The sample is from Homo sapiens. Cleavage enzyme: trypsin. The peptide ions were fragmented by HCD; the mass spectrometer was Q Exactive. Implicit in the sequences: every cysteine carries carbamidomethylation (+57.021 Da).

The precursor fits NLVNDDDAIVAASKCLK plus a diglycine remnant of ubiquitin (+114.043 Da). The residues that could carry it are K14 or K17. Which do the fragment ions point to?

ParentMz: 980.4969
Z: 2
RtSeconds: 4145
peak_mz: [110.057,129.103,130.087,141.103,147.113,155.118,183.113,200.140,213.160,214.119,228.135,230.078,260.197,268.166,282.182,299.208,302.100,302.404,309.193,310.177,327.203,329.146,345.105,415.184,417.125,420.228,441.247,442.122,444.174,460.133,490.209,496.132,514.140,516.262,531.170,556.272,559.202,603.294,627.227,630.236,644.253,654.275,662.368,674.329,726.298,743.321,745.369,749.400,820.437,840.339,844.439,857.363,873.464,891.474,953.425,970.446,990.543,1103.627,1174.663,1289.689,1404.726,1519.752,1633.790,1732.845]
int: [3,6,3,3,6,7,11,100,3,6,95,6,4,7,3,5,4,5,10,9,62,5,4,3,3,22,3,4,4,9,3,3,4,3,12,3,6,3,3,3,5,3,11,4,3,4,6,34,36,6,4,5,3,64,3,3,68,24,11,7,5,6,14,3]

K14 carries the modification: NLVNDDDAIVAASK(gg)CLK. A modification at K14 accounts for y1 at 147.113, y2 at 260.197 and y3 at 420.228, whereas one at K17 does not.

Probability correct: 99%
Peak labels:
129.103: y1-H2O
130.087: y1-NH3
147.113: y1
200.140: a2
213.160: int(LV)
214.119: int(VN)
228.135: b2
230.078: int(ND)
260.197: y2
299.208: a3
302.100: int(DDA)
309.193: b3-H2O
310.177: b3-NH3
327.203: b3
329.146: int(VND)
345.105: int(NDD)
415.184: int(DDAI)
417.125: int(DDDA)
420.228: y3
441.247: b4
444.174: int(VNDD)
460.133: int(NDDD)
490.209: int(SK(gg)C)
516.262: int(K(gg)CL)
556.272: b5
603.294: int(SK(gg)CL)
654.275: b6-NH3
662.368: y4
749.400: y5
820.437: y6
840.339: b8-NH3
857.363: b8
873.464: y7-H2O
891.474: y7
953.425: b9-NH3
970.446: b9
990.543: y8
1103.627: y9
1174.663: y10
1289.689: y11
1404.726: y12
1519.752: y13
1633.790: y14
1732.845: y15